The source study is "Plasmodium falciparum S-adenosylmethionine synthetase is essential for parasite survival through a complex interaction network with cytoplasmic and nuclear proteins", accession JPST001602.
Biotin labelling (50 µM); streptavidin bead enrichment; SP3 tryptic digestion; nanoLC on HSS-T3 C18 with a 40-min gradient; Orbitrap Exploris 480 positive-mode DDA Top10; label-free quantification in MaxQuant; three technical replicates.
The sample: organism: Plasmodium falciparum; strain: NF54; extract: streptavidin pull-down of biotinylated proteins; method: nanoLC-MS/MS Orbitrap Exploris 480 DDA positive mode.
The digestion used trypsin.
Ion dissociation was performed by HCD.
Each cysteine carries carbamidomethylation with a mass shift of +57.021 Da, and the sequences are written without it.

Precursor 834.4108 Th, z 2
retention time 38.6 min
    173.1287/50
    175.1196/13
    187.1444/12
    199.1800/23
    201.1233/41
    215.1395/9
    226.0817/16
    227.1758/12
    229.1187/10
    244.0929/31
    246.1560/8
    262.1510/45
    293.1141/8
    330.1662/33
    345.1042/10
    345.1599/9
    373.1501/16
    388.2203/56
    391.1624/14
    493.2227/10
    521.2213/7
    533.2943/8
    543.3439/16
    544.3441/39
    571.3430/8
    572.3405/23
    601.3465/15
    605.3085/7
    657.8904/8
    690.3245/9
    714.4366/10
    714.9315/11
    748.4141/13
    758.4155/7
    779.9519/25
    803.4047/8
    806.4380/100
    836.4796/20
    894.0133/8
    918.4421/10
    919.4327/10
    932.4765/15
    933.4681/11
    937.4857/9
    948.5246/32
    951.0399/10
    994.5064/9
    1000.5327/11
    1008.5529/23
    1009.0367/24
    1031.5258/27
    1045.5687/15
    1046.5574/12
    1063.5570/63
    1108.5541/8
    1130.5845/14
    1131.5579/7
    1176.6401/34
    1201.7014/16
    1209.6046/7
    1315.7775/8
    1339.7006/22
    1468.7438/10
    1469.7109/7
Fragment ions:
388.2203  y4
244.0929  b2
1031.5258  y10
373.1501  b3-18
226.0817  b2-18
391.1624  b3
1130.5845  y11
918.4421  y9
690.3245  y7
803.4047  y8
Sequence: ENFFVLDICAAPGSK [99%]
Calculated mass: 1666.8025 Da
Precursor mass error: +2.7 ppm
Matched intensity: 17%
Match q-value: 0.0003
Residues the ladder does not order: E1-N2, C9-A11, P12-K15